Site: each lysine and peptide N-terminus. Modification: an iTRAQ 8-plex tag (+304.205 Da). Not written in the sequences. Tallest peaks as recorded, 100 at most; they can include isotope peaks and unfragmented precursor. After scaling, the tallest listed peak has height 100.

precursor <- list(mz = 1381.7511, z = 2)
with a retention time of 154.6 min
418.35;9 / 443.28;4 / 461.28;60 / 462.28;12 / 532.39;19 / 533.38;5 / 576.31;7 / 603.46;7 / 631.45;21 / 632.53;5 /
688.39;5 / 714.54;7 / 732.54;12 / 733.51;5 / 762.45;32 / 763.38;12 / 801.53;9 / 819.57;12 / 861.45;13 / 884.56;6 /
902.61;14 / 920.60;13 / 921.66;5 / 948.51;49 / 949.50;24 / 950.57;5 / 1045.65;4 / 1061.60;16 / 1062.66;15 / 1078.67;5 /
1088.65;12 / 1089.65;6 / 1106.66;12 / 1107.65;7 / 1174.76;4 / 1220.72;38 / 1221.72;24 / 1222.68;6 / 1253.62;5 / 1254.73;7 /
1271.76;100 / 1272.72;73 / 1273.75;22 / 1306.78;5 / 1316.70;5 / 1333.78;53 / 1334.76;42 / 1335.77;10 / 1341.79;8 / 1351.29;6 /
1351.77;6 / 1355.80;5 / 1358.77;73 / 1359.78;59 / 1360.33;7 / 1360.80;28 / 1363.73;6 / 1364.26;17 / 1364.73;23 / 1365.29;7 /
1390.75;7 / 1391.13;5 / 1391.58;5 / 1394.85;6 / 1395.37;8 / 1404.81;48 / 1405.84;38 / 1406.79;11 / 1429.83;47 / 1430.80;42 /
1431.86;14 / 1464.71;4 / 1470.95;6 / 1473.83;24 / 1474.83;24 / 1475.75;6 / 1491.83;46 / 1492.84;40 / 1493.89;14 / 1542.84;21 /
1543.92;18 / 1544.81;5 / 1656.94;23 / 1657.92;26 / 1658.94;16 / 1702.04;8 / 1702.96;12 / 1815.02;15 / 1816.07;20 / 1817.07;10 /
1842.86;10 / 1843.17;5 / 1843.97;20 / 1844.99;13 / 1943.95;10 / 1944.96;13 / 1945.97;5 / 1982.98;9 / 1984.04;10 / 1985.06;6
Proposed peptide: LNVTSTWNLASPLLSVSVDGTQR
Reliability: high, 99%
Also possible: -
PTMs: only the fixed ones
Calculated monoisotopic mass: 2761.4917 Da
Precursor mass error: -1.5 ppm
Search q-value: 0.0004
Source protein: Propionyl-CoA carboxylase alpha chain, mitochondrial (PCCA, P05165)
Location: 590-612
Ions assigned: b1 = 418.35 | y4-H2O = 443.28 | y4 = 461.28 | y4 isotope = 462.28 | b2 = 532.39 | b2 isotope = 533.38 | y5 = 576.31 | a3 = 603.46 | b3 = 631.45 | b3 isotope = 632.53 | b4-H2O = 714.54 | b4 = 732.54 | b4 isotope = 733.51 | y7 = 762.45 | y7 isotope = 763.38 | b5-H2O = 801.53 | b5 = 819.57 | y8 = 861.45 | b6-H2O = 902.61 | b6 = 920.60 | b6 isotope = 921.66 | y9 = 948.51 | y9 isotope = 949.50 | y10 = 1061.60 | a7 = 1078.67 | b7-H2O = 1088.65 | b7 = 1106.66 | b7 isotope = 1107.65 | y11 = 1174.76 | b8 = 1220.72 | b8 isotope = 1221.72 | y12-NH3 = 1254.73 | y12 = 1271.76 | y12 isotope = 1272.72 | b9-NH3 = 1316.70 | b9 = 1333.78 | b9 isotope = 1334.76 | y13-NH3 = 1341.79 | y13 = 1358.77 | y13 isotope = 1359.78 | b10 = 1404.81 | b10 isotope = 1405.84 | y14 = 1429.83 | y14 isotope = 1430.80 | b11-H2O = 1473.83 | b11 = 1491.83 | b11 isotope = 1492.84 | y15 = 1542.84 | y15 isotope = 1543.92 | y16 = 1656.94 | y16 isotope = 1657.92 | b13 = 1702.04 | b14 = 1815.02 | b14 isotope = 1816.07 | y17 = 1842.86 | y18 = 1943.95 | y18 isotope = 1944.96

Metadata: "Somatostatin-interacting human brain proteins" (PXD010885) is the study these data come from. Material from Homo sapiens was analysed. Experimental condition: material: brain frontal lobe extract; clinical group: non-dementia postmortem; extract: streptavidin affinity capture eluate with biotinylated somatostatin peptide baits; mixed baits: SST28, SST14, SST14Δ7–10 control. Protease: trypsin. The instrument in this experiment was Orbitrap Fusion ETD; ions were fragmented by CID. Fragment m/z values are accurate only to about 0.5.